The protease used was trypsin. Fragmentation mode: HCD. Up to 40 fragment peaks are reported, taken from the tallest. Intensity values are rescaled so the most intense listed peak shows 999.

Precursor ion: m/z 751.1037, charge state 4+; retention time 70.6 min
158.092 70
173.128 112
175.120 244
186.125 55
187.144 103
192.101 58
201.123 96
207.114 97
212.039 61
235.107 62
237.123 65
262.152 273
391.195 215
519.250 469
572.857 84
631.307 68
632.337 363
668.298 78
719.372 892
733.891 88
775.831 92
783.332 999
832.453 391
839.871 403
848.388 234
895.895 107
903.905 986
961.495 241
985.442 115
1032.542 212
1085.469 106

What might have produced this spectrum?
GAGLQEEHRNQDDDIQYAELSLQESR (confidence 0.99)

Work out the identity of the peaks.
175.120 y1, 262.152 y2, 391.195 y3, 519.250 y4, 632.337 y5, 719.372 y6, 832.453 y7, 961.495 y8, 1032.542 y9, 668.298 b12^2, 783.332 b14^2, 839.871 b15^2, 903.905 b16^2, 985.442 b17^2, 1085.469 b19^2, 158.092 a3, 173.128 LS-CO internal, 201.123 LS internal, 207.114 YA-CO internal, 235.107 YA internal